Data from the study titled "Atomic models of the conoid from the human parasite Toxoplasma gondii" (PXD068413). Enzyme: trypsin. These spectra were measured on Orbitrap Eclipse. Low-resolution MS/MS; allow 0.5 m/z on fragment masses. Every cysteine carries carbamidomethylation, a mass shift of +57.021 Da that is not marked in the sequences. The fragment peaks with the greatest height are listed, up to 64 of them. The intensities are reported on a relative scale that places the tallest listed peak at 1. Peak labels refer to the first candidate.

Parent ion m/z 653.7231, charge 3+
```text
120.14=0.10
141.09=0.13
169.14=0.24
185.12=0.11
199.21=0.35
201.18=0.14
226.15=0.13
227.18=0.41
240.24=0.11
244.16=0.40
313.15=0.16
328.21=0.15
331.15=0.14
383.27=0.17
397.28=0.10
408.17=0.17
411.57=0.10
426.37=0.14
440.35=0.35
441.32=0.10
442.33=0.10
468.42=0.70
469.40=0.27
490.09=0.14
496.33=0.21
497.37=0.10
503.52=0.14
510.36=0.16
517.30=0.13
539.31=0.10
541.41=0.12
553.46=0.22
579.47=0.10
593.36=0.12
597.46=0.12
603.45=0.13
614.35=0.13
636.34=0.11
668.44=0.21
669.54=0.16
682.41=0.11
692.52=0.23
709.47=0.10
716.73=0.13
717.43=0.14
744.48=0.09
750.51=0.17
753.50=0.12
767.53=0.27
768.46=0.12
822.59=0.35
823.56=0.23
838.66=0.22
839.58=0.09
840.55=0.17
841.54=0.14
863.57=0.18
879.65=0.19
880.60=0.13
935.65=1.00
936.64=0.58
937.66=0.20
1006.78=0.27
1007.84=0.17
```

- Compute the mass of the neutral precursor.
  1958.147 Da. Working: subtract the proton mass 1.00728 from the m/z, then multiply by 3.

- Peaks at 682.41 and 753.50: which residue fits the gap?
  The gap is 71.09, which matches alanine (A), residue mass 71.04.

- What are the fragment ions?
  {"244.16": "y2 +PK", "440.35": "y4 +PV", "553.46": "y5 +L", "668.44": "y6 +D", "767.53": "y7 +V", "838.66": "y8 +A", "935.65": "y9 +P", "716.73": "y15 2+", "227.18": "b2 +IL", "682.41": "b7", "753.50": "b8 +A", "840.55": "b9 +S", "750.51": "y7-NH3", "510.36": "b5-H2O", "822.59": "b9-H2O", "199.21": "a2", "468.42": "b10-H2O 2+ or y9 2+", "768.46": "y7 isotope", "823.56": "b9-H2O isotope", "839.58": "y8 isotope", "936.64": "y9 isotope"}

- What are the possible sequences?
  ILLTSPGASIAPAVDLPVPK (99%)

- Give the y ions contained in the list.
  y2, y4, y5, y6, y7, y8, y9 and y15.

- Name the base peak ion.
  The ion y9 accounts for m/z 935.65: the last 9 residues (PAVDLPVPK), charge 1+.